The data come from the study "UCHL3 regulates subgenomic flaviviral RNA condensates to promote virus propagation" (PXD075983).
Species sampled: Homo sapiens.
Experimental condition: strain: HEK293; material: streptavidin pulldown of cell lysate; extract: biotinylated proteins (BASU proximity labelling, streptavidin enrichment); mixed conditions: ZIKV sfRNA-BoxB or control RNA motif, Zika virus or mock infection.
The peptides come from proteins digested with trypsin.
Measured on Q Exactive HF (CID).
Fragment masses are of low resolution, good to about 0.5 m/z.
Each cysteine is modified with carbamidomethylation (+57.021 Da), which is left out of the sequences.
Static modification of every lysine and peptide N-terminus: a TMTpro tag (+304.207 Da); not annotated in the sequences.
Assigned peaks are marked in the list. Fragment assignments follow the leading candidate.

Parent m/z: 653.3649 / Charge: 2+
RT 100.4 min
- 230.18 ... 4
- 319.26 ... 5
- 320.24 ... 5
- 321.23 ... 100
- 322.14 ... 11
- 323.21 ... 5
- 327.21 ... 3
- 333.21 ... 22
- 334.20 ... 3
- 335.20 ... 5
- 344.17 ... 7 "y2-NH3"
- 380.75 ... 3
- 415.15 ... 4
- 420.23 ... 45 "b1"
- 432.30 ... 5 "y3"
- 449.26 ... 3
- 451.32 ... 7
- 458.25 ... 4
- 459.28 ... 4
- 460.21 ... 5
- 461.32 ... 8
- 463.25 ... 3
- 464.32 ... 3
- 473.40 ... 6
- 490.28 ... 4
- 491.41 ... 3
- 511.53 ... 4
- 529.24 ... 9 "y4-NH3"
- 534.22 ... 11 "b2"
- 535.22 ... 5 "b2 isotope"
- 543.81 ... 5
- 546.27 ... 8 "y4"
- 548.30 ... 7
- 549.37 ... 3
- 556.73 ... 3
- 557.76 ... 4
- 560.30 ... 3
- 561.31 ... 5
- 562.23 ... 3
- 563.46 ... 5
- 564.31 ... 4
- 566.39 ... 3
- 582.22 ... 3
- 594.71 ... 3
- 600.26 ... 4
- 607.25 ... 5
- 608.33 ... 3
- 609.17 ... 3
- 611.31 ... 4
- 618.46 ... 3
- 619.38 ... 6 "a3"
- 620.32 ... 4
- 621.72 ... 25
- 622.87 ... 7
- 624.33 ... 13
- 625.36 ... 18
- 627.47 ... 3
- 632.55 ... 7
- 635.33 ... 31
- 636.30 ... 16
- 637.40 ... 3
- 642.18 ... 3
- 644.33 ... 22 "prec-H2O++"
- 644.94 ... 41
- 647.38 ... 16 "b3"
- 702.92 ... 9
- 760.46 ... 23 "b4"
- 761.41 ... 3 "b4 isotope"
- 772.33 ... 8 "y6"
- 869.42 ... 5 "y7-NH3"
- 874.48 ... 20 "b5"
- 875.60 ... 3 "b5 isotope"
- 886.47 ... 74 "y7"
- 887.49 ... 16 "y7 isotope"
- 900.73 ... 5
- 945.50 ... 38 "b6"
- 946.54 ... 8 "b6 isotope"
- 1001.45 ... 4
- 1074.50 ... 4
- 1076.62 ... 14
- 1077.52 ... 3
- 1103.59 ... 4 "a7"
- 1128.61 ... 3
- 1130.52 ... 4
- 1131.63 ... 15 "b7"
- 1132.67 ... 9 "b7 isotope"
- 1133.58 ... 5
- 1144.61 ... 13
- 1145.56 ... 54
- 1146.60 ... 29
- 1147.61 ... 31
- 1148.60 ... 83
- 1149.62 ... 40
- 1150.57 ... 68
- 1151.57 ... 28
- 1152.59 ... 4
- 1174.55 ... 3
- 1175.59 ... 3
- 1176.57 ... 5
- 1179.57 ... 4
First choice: DNLLNAWR
Est. probability: 99%
Molecular formula: C52[13C]7H93N15[15N]2O16
Calculated mass: 1304.7162 Da
Observed mass: 1304.715 Da
Residues the ladder does not order: none